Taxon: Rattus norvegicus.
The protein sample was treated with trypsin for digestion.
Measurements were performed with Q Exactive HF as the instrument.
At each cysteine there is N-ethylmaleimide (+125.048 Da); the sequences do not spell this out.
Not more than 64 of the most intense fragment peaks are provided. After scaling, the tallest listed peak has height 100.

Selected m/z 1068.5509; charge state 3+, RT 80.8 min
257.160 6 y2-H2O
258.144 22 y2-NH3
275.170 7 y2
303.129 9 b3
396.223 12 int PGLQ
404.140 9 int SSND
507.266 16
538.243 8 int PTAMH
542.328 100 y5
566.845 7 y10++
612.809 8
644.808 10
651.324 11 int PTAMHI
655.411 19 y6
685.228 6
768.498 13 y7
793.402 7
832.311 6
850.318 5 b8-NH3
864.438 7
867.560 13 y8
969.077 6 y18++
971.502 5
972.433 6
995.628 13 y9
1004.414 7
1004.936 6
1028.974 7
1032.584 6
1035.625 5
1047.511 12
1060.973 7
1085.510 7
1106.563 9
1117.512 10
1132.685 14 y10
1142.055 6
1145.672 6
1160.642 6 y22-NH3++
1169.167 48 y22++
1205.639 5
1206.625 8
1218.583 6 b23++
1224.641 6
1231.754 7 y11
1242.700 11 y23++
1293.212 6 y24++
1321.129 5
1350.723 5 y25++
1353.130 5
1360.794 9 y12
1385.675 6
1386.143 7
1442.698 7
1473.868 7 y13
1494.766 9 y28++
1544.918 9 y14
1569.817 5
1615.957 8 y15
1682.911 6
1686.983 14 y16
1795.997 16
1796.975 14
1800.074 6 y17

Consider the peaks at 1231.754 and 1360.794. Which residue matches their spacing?
The spacing of 129.040 matches glutamate (E), whose residue mass is 129.043.

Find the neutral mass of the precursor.
M = (m/z − 1.00728) × 3 = 3202.631 Da.

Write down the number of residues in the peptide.
30 residues in total.

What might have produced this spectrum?
SQSSNDTFPTAMHIAAALEVHQVLLPGLQK (secure)

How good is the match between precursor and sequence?
With a calculated m/z of 1068.5554, the error comes to -4.2 ppm.